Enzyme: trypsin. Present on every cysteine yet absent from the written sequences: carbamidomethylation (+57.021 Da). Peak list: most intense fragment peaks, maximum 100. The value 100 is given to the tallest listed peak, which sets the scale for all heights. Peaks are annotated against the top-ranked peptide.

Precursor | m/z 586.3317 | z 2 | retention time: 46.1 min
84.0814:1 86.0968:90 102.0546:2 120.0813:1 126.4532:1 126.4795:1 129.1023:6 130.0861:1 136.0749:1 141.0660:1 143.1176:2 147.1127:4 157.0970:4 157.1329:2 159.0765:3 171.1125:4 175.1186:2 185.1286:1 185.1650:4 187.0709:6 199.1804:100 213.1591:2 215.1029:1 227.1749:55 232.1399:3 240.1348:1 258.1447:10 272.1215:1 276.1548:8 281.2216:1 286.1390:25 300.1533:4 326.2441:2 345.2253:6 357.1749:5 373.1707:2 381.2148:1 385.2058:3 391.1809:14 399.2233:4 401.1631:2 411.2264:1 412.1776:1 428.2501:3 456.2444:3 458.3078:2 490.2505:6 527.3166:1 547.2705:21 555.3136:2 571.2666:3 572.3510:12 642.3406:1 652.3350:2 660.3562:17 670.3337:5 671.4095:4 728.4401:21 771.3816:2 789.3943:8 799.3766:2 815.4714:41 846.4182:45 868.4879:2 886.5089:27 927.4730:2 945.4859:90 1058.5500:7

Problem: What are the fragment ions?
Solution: 147.1127: y1 | 276.1548: y2 | 391.1809: y3 | 490.2505: y4 | 547.2705: y5 | 660.3562: y6 | 789.3943: y7 | 846.4182: y8 | 945.4859: y9 | 227.1749: b2 | 326.2441: b3 | 129.1023: y1-H2O | 130.0861: y1-NH3 | 258.1447: y2-H2O | 373.1707: y3-H2O | 642.3406: y6-H2O | 771.3816: y7-H2O | 927.4730: y9-H2O | 199.1804: a2 | 143.1176: internal LG-CO | 157.0970: internal VG | 159.0765: internal GE-CO | 171.1125: internal LG | 185.1650: internal IV-CO | 187.0709: internal GE | 213.1591: internal IV | 215.1029: internal VD | 272.1215: internal GVD | 286.1390: internal VGE | 300.1533: internal GEL | 357.1749: internal GELG | 385.2058: internal LGVD | 399.2233: internal IVGE | 401.1631: internal GVDE | 84.0814: immonium K-NH3 | 86.0968: immonium L/I | 102.0546: immonium E

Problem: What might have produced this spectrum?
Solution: IIVGELGVDEK
Estimated confidence: 99%
Other contenders: n/a

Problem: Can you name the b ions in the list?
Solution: b2 and b3.

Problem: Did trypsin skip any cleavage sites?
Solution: No, none.

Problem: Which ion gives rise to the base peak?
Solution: For m/z 199.1804, the assignment is a2: the first 2 residues (II), charge 1+, minus CO.

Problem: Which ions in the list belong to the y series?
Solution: y1, y2, y3, y4, y5, y6, y7, y8 and y9.